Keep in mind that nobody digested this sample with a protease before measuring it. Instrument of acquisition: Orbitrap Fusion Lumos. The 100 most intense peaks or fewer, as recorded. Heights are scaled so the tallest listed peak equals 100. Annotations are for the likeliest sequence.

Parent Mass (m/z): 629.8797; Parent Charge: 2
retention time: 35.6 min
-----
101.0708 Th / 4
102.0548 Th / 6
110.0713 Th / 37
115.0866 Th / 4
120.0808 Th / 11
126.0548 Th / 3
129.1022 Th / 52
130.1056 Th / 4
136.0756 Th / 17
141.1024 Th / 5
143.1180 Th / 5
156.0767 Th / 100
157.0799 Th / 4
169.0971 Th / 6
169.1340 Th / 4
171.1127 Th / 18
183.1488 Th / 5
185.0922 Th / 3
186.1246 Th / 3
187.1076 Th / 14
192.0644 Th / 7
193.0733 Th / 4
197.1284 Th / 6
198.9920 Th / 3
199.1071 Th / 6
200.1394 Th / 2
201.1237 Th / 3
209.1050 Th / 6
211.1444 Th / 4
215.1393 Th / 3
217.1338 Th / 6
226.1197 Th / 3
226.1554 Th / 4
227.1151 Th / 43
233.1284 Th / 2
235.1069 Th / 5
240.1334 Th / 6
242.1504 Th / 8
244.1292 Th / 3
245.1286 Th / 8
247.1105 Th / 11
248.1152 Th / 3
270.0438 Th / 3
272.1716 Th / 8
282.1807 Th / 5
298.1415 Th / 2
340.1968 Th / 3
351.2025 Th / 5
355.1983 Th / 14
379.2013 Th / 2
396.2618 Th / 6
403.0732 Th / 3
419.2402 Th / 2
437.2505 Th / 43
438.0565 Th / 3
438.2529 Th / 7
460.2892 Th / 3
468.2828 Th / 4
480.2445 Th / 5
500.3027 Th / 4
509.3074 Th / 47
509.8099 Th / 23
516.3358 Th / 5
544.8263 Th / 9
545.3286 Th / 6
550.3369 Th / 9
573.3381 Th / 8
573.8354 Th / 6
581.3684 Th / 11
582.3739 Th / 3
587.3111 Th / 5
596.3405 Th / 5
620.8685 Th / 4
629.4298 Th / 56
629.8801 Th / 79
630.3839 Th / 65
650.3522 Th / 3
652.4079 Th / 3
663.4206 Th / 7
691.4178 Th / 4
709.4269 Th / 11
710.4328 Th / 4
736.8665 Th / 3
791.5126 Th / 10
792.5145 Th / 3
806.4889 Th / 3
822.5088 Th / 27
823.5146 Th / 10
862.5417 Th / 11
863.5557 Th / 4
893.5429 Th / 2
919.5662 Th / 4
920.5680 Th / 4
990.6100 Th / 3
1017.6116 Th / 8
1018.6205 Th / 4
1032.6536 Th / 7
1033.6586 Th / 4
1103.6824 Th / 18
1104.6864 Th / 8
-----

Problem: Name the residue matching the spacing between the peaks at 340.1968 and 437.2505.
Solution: The spacing of 97.0537 matches proline (P), whose residue mass is 97.0528.

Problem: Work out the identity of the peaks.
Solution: 156.0767 -> y1, 227.1151 -> y2, 340.1968 -> y3, 437.2505 -> y4, 550.3369 -> y5, 663.4206 -> y6, 791.5126 -> y7, 396.2618 -> y7^2, 920.5680 -> y8, 1017.6116 -> y9, 509.3074 -> y9^2, 544.8263 -> y10^2, 573.3381 -> y11^2, 171.1127 -> b2, 242.1504 -> b3, 596.3405 -> b6, 709.4269 -> b7, 822.5088 -> b8, 919.5662 -> b9, 460.2892 -> b9^2, 1032.6536 -> b10, 1103.6824 -> b11, 209.1050 -> y2-H2O, 419.2402 -> y4-H2O, 500.3027 -> y9-H2O^2, 691.4178 -> b7-H2O, 143.1180 -> a2, 620.8685 -> prec-H2O^2, 629.8801 -> prec^2, 141.1024 -> int AP-CO, 169.0971 -> int AP, 183.1488 -> int IP-CO, 211.1444 -> int IP, 226.1197 -> int GAP, 282.1807 -> int PIA, 298.1415 -> int APE, 355.1983 -> int PEK, 468.2828 -> int PEKL, 581.3684 -> int PEKLI, 102.0548 -> imm E, 110.0713 -> imm H, 157.0799 -> y1 13C, 438.2529 -> y4 13C, 509.8099 -> y9^2 13C, 545.3286 -> y10^2 13C, 573.8354 -> y11^2 13C, 582.3739 -> int PEKLI 13C, 630.3839 -> prec^2 13C, 710.4328 -> b7 13C, 792.5145 -> y7 13C, 823.5146 -> b8 13C, 1018.6205 -> y9 13C, 1033.6586 -> b10 13C, 1104.6864 -> b11 13C

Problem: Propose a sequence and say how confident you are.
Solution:
- LGAPEKLIPIAH: 99%

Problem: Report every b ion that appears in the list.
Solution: b2, b3, b6, b7, b8, b9, b10 and b11.